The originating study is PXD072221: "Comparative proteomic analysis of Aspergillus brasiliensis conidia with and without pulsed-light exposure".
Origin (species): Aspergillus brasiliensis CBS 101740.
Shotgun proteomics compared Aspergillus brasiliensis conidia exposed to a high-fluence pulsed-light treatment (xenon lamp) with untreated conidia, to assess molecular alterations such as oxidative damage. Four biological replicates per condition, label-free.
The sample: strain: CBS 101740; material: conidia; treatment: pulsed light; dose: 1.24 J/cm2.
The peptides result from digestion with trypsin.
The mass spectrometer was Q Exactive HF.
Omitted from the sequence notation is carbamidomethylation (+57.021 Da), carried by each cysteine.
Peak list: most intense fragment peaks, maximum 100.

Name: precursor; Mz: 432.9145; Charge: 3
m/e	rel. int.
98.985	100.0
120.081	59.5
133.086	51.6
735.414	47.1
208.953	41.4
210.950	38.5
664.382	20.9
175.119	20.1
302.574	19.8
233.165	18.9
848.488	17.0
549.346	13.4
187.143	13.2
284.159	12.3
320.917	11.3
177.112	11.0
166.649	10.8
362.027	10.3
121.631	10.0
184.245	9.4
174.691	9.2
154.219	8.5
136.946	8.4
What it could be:
1. IFSTIADVFKR 0.99
PTMs: none
Calculated monoisotopic mass: 1295.7238 Da
Precursor mass error: -1.6 ppm
Explained intensity: 35%
Bond coverage: 5 of 10
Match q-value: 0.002
Taxon: Aspergillus brasiliensis
Order not shown by the fragments: I1-T4, V8-K10
Peak identities:
ion	m/z
Imm-F	120.081
y1	175.119
a2	233.165
y4	549.346
y5	664.382
y6	735.414
y7	848.488